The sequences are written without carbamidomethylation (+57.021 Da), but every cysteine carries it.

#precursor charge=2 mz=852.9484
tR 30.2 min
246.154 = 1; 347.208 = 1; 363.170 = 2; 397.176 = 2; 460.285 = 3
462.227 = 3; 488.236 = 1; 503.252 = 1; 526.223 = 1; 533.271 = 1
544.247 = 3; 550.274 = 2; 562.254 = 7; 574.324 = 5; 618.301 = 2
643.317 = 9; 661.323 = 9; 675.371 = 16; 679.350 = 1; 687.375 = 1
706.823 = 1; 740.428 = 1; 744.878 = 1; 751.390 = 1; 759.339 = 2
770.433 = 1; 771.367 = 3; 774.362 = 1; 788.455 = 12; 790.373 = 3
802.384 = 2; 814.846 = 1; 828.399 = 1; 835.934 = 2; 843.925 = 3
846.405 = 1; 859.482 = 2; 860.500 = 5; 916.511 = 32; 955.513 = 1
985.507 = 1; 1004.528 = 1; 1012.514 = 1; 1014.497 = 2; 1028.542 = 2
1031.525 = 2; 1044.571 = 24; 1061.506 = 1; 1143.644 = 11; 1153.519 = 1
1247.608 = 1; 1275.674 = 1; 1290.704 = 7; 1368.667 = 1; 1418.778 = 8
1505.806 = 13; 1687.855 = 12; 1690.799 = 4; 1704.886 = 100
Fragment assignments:
ion	m/z
y(2)	246.154
y(4)	460.285
y(5)	574.324
y(6)	675.371
y(7)	788.455
y(8)	859.482
y(9)	916.511
y(10)	1044.571
y(11)	1143.644
y(12)	1290.704
y(13)	1418.778
y(14)	1505.806
b(5)	562.254
b(6)	661.323
b(8)	846.405
y(7)-H2O	770.433
y(14)-NH3++	744.878
b(4)-H2O	397.176
b(5)-H2O	544.247
b(6)-H2O	643.317
b(7)-H2O	771.367
b(8)-H2O	828.399
b(10)-H2O	1012.514
p	1704.886
Leading candidate: AQSQFVQGAITNLTAR
ID confidence: secure, 99%
Mods: none; Chemical formula: C73H121N23O24; Precursor error: -7.8 ppm; Share of listed intensity explained: 79%; Bonds covered: 12 of 15; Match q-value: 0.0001; From protein: Uncharacterized protein (PDIGIT_LOCUS217, A0A9W4XNX6); Location: 260-275; Order taken from the database: A1-Q2, L13-T14, A15-R16

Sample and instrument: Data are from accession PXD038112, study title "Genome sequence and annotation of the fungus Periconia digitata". Organism of origin: Periconia digitata. Experimental condition: strain: Y3 (CNCM I-4278); material: mycelium. enzyme=trypsin. The measurements were made on timsTOF Pro.